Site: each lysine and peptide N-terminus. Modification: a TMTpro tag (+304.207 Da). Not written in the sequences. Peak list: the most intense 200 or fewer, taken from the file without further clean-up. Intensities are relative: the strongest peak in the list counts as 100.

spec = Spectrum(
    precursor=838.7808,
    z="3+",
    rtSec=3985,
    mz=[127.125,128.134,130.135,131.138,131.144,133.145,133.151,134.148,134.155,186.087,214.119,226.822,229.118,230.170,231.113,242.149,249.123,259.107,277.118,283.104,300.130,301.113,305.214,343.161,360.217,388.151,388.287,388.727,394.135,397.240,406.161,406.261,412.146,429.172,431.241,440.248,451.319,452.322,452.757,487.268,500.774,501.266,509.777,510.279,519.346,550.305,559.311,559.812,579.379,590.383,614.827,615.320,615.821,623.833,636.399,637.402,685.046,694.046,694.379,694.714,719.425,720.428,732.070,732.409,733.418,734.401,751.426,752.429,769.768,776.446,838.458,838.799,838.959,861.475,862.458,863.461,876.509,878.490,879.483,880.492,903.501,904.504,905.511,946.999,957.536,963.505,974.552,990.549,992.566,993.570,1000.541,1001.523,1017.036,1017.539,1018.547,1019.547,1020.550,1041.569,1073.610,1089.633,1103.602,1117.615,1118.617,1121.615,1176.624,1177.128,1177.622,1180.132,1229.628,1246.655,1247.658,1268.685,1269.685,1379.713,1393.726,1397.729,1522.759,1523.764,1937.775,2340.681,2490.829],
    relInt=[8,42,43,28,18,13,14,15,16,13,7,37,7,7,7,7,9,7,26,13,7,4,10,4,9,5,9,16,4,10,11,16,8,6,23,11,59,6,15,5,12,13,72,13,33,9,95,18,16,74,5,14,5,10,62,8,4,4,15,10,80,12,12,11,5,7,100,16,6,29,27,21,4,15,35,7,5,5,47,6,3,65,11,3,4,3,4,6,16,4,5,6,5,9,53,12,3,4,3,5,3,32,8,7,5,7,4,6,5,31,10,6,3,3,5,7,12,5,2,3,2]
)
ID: TLAEGQNVEFEIQDGQK (prob. 0.99)
PTMs: only the fixed ones; Molecular formula: C97[13C]14H178N24[15N]4O37; Monoisotopic mass: 2513.3259 Da; Precursor mass error: -2.1 ppm; Matched intensity: 69%; Bond coverage: 16 of 16; Order taken from the database: none
Marked peaks:
127.125,reporter ion
128.134,reporter ion
130.135,reporter ion
131.138,reporter ion
131.144,reporter ion
133.145,reporter ion
133.151,reporter ion
134.148,reporter ion
134.155,reporter ion
186.087,internal GQ
214.119,internal NV
229.118,internal VE
242.149,internal IQ
249.123,internal EF-CO
259.107,internal EF-H2O
277.118,internal EF
300.130,internal GQN
301.113,internal QDG
305.214,whole tag
343.161,internal NVE
388.151,internal EFE-H2O
406.161,internal EFE
406.261,b1
429.172,internal EGQN
431.241,y5-H2O++
440.248,y5++
451.319,y1
452.322,y1 isotope
519.346,b2
579.379,y2
590.383,b3
636.399,y3
637.402,y3 isotope
719.425,b4
720.428,b4 isotope
733.418,y4-H2O
734.401,y4-NH3
751.426,y4
752.429,y4 isotope
776.446,b5
861.475,y5-H2O
862.458,y5-NH3
863.461,y5-NH3 isotope
876.509,a6
879.483,y5
880.492,y5 isotope
904.504,b6
905.511,b6 isotope
974.552,y6-H2O
990.549,a7
992.566,y6
993.570,y6 isotope
1000.541,b7-H2O
1001.523,b7-NH3
1018.547,b7
1019.547,b7 isotope
1020.550,b7 2nd isotope
1103.602,y7-H2O
1117.615,b8
1118.617,b8 isotope
1121.615,y7
1229.628,b9-NH3
1246.655,b9
1247.658,b9 isotope
1268.685,y8
1269.685,y8 isotope
1379.713,y9-H2O
1393.726,b10
1397.729,y9
1522.759,b11
1523.764,b11 isotope

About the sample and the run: The peptides come from proteins digested with trypsin. The experiment used Orbitrap Fusion Lumos as its mass spectrometer.